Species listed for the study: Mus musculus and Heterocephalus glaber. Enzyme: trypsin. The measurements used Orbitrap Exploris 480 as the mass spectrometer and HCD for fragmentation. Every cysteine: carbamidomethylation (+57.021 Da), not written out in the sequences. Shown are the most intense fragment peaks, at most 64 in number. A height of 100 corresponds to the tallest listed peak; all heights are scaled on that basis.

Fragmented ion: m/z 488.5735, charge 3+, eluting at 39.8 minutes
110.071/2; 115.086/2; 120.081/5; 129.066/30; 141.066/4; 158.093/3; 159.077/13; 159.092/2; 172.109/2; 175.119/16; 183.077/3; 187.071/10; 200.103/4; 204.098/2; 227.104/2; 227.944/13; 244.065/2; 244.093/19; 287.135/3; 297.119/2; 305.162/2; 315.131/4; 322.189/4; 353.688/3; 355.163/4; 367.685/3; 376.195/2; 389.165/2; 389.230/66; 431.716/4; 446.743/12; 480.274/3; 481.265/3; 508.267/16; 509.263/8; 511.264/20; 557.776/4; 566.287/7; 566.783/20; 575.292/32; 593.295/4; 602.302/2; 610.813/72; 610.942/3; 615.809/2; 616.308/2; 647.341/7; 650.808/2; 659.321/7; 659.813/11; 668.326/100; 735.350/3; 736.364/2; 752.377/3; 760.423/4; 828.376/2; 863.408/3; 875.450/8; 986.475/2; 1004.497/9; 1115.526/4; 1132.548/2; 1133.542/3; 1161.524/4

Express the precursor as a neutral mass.
Neutral mass = 3 × (m/z − 1.00728) = 1462.699 Da.

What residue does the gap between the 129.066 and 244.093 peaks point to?
Difference 115.027, in line with aspartate (D) (residue mass 115.027).

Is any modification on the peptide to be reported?
No, none to report.

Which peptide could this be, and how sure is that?
GADAQEDLRWFR
Confidence in the match: 99%

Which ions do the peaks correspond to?
120.081 → imm. F
129.066 → b2+
158.093 → y1-NH3+
159.077 → internal AD-CO
159.092 → imm. W
172.109 → internal AQ-CO
175.119 → y1+
187.071 → internal AD
200.103 → internal AQ
244.093 → b3+
287.135 → a4+
297.119 → b4-H2O+
305.162 → y2-NH3+
315.131 → b4+
322.189 → y2+
389.230 → y5++
446.743 → y6++
508.267 → y3+
511.264 → y7++
566.287 → y8-H2O++
566.783 → y8-NH3++
575.292 → y8++
602.302 → y9-NH3++
610.813 → y9++
647.341 → y4-NH3+
659.321 → y10-H2O++
659.813 → y10-NH3++
668.326 → y10++
760.423 → y5-NH3+
875.450 → y6-NH3+
1004.497 → y7-NH3+
1132.548 → y8-NH3+
1133.542 → y8-NH3+ isotope

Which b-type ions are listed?
b2, b3 and b4.

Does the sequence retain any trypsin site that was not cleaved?
missed=1; after R9.

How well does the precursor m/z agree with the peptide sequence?
Theoretical m/z = 488.5724, thus error = +2.3 ppm.

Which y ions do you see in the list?
y1, y2, y3, y5, y6, y7, y8, y9 and y10.